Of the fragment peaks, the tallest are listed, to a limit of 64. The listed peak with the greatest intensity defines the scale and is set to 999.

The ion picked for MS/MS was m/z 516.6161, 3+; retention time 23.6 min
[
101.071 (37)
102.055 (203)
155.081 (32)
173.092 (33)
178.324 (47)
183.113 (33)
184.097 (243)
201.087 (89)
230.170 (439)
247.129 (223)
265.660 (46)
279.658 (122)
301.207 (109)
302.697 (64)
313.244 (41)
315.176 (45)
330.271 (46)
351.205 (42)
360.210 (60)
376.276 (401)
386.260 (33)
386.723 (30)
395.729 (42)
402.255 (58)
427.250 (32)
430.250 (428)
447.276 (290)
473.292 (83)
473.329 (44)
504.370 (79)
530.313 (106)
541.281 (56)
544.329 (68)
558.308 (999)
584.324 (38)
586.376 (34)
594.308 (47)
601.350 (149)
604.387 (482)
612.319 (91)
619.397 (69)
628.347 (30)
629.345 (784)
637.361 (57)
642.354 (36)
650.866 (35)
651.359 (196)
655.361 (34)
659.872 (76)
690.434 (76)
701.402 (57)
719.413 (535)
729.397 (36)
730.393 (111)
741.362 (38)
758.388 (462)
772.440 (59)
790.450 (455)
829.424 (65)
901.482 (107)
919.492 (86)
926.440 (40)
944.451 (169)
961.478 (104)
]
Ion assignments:
376.276: y(1) +K[TMT6plex]
604.387: y(2) +K[Succinyl]
302.697: y(2)²⁺
719.413: y(3) +D
360.210: y(3)²⁺
790.450: y(4) +A
395.729: y(4)²⁺
919.492: y(5) +E
301.207: b(1) +[TMT6plex]-A
430.250: b(2) +E
558.308: b(3) +Q
629.345: b(4) +A
758.388: b(5) +E
829.424: b(6) +A
944.451: b(7) +D
586.376: y(2)-H2O
701.402: y(3)-H2O
351.205: y(3)-H2O²⁺
772.440: y(4)-H2O
386.723: y(4)-H2O²⁺
901.482: y(5)-H2O
541.281: b(3)-NH3
612.319: b(4)-NH3
741.362: b(5)-NH3
926.440: b(7)-H2O
402.255: a(2)
530.313: a(3)
601.350: a(4)
730.393: a(5)
173.092: AE-CO internal
201.087: AE internal
101.071: Q immonium
102.055: E immonium
230.170: whole tag
Top candidate: [TMT6plex]-AEQAEADK[Succinyl]K[TMT6plex] (very likely)
Precursor mass error: +1.3 ppm; Share of listed intensity explained: 75%; Backbone bonds with an ion: 8 of 8; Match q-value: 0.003; Measured neutral mass: 1546.826 Da; Stretches of unproven order: none

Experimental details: The sample analysed here came from Mus musculus. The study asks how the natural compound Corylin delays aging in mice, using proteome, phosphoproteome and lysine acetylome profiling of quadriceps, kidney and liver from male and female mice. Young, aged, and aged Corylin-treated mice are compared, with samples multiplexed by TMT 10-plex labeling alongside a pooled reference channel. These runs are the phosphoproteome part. The sample: strain: C57BL/6J; material: quadriceps muscle; extract: TiO2 phosphopeptide enrichment (acetyl-lysine flow-through); sex: female; mixed groups: young, aged, aged + Corylin, pooled reference. Peptides were generated by digestion with trypsin. Instrument: Orbitrap Fusion Lumos.